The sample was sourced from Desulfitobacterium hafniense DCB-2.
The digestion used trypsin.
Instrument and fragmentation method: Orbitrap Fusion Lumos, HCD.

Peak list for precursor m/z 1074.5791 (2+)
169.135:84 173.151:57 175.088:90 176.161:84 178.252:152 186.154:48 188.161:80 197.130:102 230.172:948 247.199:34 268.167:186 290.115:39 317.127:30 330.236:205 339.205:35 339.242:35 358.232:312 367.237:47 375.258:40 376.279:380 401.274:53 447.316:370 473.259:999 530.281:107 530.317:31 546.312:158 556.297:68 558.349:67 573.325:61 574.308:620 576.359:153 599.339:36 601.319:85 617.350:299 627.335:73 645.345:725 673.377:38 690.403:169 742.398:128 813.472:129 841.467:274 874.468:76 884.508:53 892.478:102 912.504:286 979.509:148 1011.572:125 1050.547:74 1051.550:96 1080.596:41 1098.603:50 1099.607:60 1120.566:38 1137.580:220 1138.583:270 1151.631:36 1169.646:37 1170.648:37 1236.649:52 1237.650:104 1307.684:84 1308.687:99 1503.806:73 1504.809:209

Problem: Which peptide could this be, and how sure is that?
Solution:
* (tmt)-QDTAPVAVSASW(ox)NEAK(tmt), probability 0.90

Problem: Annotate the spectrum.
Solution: 473.259 (b2), 230.172 (intact tag), 645.345 (b4), 574.308 (b3), 376.279 (y1), 447.316 (y2), 358.232 (b1), 617.350 (a4), 912.504 (b7), 841.467 (b6), 1138.583 (y8 iso1), 1137.580 (y8), 330.236 (a1), 268.167 (internal-APV), 690.403 (y4), 546.312 (a3), 576.359 (y3), 979.509 (y6), 813.472 (a6), 742.398 (b5), 1011.572 (b8), 892.478 (y5), 197.130 (internal-PV), 1308.687 (y10 iso1), 1051.550 (y7 iso1), 169.135 (internal-PV-CO), 1307.684 (y10), 874.468 (y5-H2O), 1050.547 (y7), 627.335 (b4-H2O), 1503.806 (y12), 556.297 (b3-H2O), 558.349 (y3-H2O), 1099.607 (b9 iso1), 884.508 (a7), 1236.649 (y9), 1098.603 (b9), 367.237 (internal-PVAV), 1080.596 (b9-H2O), 290.115 (internal-SW(ox)), 673.377 (y4-NH3), 1170.648 (b10 iso1), 1169.646 (b10), 1151.631 (b10-H2O), 339.205 (internal-APVA), 317.127 (internal-W(ox)N)

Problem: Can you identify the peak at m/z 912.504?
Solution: The identity of the m/z 912.504 peak is b7: the first 7 residues (QDTAPVA), charge 1+.

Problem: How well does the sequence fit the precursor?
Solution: Referenced to the computed m/z of 1074.5705, the error is +8.0 ppm.

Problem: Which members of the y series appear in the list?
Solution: y1, y2, y3, y4, y5, y6, y7, y8, y9, y10 and y12.